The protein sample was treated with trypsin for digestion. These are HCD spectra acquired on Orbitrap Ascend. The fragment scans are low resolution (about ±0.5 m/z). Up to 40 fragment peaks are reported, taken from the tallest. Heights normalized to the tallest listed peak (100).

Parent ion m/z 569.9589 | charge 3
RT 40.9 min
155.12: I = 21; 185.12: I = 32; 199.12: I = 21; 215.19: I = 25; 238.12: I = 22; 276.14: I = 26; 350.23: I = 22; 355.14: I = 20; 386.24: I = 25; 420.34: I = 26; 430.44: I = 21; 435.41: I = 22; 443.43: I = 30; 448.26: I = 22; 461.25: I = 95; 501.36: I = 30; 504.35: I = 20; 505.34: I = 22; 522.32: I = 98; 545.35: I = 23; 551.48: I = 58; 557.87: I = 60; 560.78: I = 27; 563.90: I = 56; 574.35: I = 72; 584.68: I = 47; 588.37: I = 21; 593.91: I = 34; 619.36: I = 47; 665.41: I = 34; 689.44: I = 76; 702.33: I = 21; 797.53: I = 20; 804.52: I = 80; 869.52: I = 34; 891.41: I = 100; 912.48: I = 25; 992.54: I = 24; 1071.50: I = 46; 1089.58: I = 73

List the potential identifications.
- K[Label:13C(6)15N(2)]TVQGPPTSDDIFER[Label:13C(6)15N(4)] - firm, 99%

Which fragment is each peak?
185.12 → y1
461.25 → y3
574.35 → y4
689.44 → y5
804.52 → y6
891.41 → y7
992.54 → y8
1089.58 → y9
545.35 → y9^2
593.91 → y10^2
238.12 → b2
522.32 → b5
619.36 → b6
448.26 → b4-NH3
504.35 → b5-H2O
505.34 → b5-NH3
501.36 → b10-H2O^2
563.90 → parent-H2O^3

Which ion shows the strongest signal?
mz=891.41; ion=y7; description=the last 7 residues (SDDIFER), charge 1+

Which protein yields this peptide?
Ornithine aminotransferase, mitochondrial (OAT, P04181), residues 32 to 46.